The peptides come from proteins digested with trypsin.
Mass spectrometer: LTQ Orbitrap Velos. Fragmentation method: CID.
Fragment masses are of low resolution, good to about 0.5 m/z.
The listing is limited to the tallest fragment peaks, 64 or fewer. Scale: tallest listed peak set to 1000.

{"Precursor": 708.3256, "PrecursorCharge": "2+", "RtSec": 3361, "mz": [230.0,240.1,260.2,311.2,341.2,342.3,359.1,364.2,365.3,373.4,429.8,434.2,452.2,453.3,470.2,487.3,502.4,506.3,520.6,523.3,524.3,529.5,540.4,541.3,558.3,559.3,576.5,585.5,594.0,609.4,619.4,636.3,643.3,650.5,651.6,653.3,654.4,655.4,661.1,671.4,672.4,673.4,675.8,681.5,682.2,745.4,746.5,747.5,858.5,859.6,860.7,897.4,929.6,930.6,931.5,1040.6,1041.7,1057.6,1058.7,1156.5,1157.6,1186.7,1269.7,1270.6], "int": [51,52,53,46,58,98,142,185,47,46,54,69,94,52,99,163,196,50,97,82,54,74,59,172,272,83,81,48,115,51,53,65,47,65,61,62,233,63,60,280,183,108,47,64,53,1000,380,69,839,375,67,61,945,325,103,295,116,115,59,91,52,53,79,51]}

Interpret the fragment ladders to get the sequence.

The 2+ precursor at m/z 708.3256 corresponds to a neutral mass of 1414.637 Da.

Beginning at water plus a proton (19.018), read the y ions from the C-terminus:
y2 260.2: +241.2 = a gap that fits K/Q + L/I (order open)
y3 373.4: +113.2 = L/I
y4 502.4: +129.0 = E
y(n) 745.4: +243.0 = a gap that fits D + K/Q, or E + N, or G + W, or R + S (order open)
y(n) 858.5: +113.1 = L/I
y(n) 929.6: +71.1 = A
y(n) 1057.6: +128.0 = K/Q
y(n) 1186.7: +129.1 = E
Taking the last y ion from MH+ leaves 228.9 = a gap that fits D + N, or K/Q + T (order open)

b series, read from the N-terminus, beginning at a proton (1.007):
b2 230.0: +229.0 = a gap that fits D + N, or K/Q + T (order open)
b3 359.1: +129.1 = E
b4 487.3: +128.2 = K/Q
b5 558.3: +71.0 = A
b6 671.4: +113.1 = L/I
b(n) 1156.5: +485.1 = a gap, left open
b(n) 1269.7: +113.2 = L/I
From the end of the b ladder to the whole peptide (MH+, less water): 127.9 = K/Q

Sequence with mass gaps: [gap 229.0]E(K/Q)AL[gap 243.0]ELL(K/Q). Each L may be isoleucine.

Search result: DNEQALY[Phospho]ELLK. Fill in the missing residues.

DN weighs 229.070, for the gap of 229.0.
Y[Phospho] weighs 243.030, for the gap of 243.0.
The whole peptide comes to 1414.638 Da, against 1414.637 measured.

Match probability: 99%
Fragment matches: 230.0 [b2]; 260.2 [y2]; 341.2 [b3-H2O]; 342.3 [b3-NH3]; 359.1 [b3]; 364.2 [y5-H2O++]; 373.4 [y3]; 429.8 [y6++]; 470.2 [b4-NH3]; 487.3 [b4]; 502.4 [y4]; 520.6 [y8-H2O++]; 529.5 [y8++]; 540.4 [b5-H2O]; 541.3 [b5-NH3]; 558.3 [b5]; 559.3 [b5 isotope]; 594.0 [y9++]; 653.3 [b6-H2O]; 654.4 [b6-NH3]; 655.4 [b6-NH3 isotope]; 671.4 [b6]; 745.4 [y5]; 746.5 [y5 isotope]; 858.5 [y6]; 859.6 [y6 isotope]; 897.4 [b7-NH3]; 929.6 [y7]; 930.6 [y7 isotope]; 1040.6 [y8-NH3]; 1041.7 [y8-NH3 isotope]; 1057.6 [y8]; 1058.7 [y8 isotope]; 1156.5 [b9]; 1157.6 [b9 isotope]; 1186.7 [y9]; 1269.7 [b10]; 1270.6 [b10 isotope]